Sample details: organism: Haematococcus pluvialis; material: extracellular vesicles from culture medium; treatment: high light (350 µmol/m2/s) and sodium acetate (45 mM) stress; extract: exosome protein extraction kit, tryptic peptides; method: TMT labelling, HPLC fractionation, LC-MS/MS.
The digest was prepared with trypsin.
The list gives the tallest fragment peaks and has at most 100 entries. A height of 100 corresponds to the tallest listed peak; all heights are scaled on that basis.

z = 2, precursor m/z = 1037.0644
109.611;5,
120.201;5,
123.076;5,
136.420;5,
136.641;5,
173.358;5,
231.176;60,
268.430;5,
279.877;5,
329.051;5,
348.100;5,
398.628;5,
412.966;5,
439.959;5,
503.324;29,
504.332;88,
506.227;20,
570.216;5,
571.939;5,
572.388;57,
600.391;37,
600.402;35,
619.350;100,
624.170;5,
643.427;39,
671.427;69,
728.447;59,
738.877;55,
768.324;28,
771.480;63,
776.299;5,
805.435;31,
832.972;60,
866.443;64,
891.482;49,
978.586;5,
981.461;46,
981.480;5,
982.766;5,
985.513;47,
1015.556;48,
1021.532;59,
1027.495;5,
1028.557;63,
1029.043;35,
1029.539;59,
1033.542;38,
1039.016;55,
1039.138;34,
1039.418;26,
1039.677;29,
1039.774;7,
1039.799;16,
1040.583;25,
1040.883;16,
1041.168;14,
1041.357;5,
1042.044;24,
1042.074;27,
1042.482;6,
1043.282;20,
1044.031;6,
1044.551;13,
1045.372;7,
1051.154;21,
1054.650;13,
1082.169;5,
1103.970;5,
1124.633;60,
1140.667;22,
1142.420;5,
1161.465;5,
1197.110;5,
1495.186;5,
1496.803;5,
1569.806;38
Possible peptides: {"[TMT6plex]-LTGVAGAQNVQGEDQK[TMT6plex]": "75%"}
Neutral mass: 2072.114 Da
Ion assignments: [(504.332, "y2"), (600.391, "b4"), (671.427, "b5"), (728.447, "b6"), (805.435, "y5"), (1028.557, "precursor-NH3^2"), (1140.667, "b10"), (1569.806, "b14")]